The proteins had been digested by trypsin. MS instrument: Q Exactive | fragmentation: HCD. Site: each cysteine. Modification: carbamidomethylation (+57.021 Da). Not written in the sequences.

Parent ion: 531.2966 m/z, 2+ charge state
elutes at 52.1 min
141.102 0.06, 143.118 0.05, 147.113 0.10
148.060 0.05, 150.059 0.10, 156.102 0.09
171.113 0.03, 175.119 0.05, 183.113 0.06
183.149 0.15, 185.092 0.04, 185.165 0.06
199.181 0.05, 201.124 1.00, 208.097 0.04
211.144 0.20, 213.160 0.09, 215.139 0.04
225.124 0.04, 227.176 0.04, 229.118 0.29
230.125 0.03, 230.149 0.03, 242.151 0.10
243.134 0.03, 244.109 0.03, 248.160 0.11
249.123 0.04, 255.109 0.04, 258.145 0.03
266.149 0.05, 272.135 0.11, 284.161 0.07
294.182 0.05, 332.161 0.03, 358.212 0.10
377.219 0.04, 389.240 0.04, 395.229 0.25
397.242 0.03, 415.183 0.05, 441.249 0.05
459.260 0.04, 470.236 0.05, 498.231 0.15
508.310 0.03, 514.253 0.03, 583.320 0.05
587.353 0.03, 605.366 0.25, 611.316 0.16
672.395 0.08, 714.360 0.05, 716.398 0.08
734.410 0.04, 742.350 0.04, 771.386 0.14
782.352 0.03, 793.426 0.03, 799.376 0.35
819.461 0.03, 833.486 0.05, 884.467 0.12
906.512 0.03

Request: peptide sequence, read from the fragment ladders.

Neutral precursor mass: 1060.579 Da, from m/z 531.2966 at charge 2+.

Here is the y series, read from the C-terminus and starting from water plus a proton (19.018):
y1 147.113: +128.095 = K
y2 248.160: +101.047 = T
y3 395.229: +147.069 = F
y4 508.310: +113.081 = L/I
y5 605.366: +97.056 = P
y6 734.410: +129.044 = E
Interval from the last y ion to the full peptide (MH+): 327.18 = a gap, not read here

From these steps alone: (327.18 Da)EPLFTK. L = Leu or Ile.

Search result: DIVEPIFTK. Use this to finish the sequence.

The gap of 327.18 is DIV, calculated 327.179.
Total: 1060.580 Da calculated, 1060.579 Da from the precursor.

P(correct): 99%
Labelled peaks:
y1 147.113
int. PI-28 183.149
int. IV-28 185.165
a2 201.124
int. PI 211.144
int. IV 213.160
b2 229.118
y2-18 230.149
y2 248.160
int. FT 249.123
y5-18(2+) 294.182
int. PIF 358.212
y3-18 377.219
y3 395.229
int. PIFT 459.260
y4 508.310
y5-18 587.353
y5 605.366
y6-18 716.398
y6 734.410